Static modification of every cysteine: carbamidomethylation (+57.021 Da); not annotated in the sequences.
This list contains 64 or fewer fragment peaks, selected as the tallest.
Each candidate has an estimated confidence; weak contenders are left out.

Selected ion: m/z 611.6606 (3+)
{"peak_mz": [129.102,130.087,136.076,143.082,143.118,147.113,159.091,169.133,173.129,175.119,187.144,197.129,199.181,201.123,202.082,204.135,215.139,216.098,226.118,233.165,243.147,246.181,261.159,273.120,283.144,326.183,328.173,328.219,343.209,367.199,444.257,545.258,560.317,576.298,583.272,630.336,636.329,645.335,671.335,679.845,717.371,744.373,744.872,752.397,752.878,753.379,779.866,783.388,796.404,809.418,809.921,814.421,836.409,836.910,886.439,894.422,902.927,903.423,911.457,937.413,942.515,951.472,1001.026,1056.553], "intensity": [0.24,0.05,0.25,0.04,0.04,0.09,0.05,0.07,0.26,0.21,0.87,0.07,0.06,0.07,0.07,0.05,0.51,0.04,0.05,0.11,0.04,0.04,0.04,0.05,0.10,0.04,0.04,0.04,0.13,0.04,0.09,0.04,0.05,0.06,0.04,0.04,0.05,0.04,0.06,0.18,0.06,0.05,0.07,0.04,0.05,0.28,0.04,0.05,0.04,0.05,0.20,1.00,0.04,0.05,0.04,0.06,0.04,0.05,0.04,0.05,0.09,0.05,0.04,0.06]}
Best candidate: TLIFNTNSKPSWTPAR
Certainty: secure
Mods: none
Chemical formula: C83H129N23O24
Error: +1.0 ppm
Intensity explained: 62%
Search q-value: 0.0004
From protein: Ig-like domain-containing protein (A0A452R730)
Protein positions: 48-63
Observed mass: 1831.960 Da
Assignments:
ion	m/z
y7	814.421
a2	187.144
b2	215.139
y13²⁺	753.379
y1	175.119
y14²⁺	809.921
y12²⁺	679.845
y3	343.209
IF-CO internal	233.165
y4	444.257
y8	942.515
NS internal	202.082
y13-NH3²⁺	744.872
b2-H2O	197.129
y6	717.371
y12-NH3²⁺	671.335
imm. W	159.091
y13-H2O²⁺	744.373
NT internal	216.098
y5	630.336
y3-NH3	326.183
y7-H2O	796.404
IF internal	261.159

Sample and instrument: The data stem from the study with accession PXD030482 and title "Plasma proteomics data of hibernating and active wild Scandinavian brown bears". The sample was sourced from Ursus arctos arctos. The sample: material: blood plasma (EDTA); extract: 50K MWCO filter permeate. Proteolysis: trypsin. The mass spectrometer used was Q Exactive HF, with HCD as the fragmentation method.